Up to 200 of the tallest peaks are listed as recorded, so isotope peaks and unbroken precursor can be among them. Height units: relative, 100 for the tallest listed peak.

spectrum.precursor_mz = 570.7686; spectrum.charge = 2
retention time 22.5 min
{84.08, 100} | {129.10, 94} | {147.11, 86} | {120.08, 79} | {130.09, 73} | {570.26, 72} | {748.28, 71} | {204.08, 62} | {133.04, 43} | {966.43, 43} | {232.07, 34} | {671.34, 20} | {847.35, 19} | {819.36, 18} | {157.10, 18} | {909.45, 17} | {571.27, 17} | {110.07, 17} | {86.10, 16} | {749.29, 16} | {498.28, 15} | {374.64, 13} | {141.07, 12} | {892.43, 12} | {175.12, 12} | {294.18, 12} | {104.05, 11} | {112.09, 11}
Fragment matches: 84.08 -> immonium K-NH3, 104.05 -> immonium M, 112.09 -> immonium R-NH3, 120.08 -> immonium F, 129.10 -> y1-H2O, 130.09 -> y1-NH3, 133.04 -> a1, 147.11 -> y1, 204.08 -> a2, 232.07 -> b2, 294.18 -> y2, 374.64 -> b6++, 748.28 -> b6, 749.29 -> b6 13C, 847.35 -> b7, 892.43 -> y7-NH3, 909.45 -> y7
Likeliest peptide: C(+57.02)AMNRDVFK (confidence 95%)
Modifications: carbamidomethylation on C1
Molecular formula: C47H77N15O14S2
Intensity explained: 74%
Cleavages seen: 4 of 8
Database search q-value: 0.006
Observed mass: 1139.523 Da

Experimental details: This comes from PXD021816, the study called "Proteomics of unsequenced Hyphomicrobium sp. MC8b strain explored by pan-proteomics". Derived from Hyphomicrobium sp. MC8b. The sample: strain: MC8b; material: cells; medium: mineral minimal medium; time: exponential phase; genome: PRJEB40967. Proteins were subjected to digestion with trypsin. Instrument for these spectra: Q Exactive HF.